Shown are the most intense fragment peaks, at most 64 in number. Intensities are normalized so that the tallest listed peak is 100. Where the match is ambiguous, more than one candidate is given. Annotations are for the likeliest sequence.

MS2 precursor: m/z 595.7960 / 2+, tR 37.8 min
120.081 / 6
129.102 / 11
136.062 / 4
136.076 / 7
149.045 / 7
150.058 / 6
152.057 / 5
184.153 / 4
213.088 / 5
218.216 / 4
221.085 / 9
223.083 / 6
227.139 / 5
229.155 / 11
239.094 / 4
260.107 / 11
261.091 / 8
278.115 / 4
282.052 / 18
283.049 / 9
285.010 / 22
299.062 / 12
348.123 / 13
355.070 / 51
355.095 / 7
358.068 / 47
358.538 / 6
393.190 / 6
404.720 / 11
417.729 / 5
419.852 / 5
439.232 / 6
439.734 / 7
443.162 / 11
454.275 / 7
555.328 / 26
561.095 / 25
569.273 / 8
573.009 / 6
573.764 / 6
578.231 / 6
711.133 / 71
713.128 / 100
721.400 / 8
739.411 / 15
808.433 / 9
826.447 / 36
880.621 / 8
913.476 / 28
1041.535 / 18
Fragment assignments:
- 150.058: y1+
- 278.115: y2+
- 454.275: b4+
- 555.328: b5+
- 739.411: b7+
- 826.447: b8+
- 913.476: b9+
- 1041.535: b10+
- 260.107: y2-H2O+
- 261.091: y2-NH3+
- 348.123: y3-NH3+
- 721.400: b7-H2O+
- 808.433: b8-H2O+
- 404.720: b8-H2O++
Interpretation: RPLSTPSSSQM
Conf.: high
Other possibilities: -
Mass error: +1.1 ppm
Share of listed intensity explained: 28%
Protein: Hairy/enhancer-of-split related with YRPW motif-like protein (HEYL, Q9NQ87)
Organism: Homo sapiens

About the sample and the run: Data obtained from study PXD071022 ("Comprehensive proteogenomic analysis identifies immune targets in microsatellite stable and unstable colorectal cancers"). Sample: Homo sapiens. Undigested sample; no protease applied. The instrument in this experiment was Orbitrap Ascend.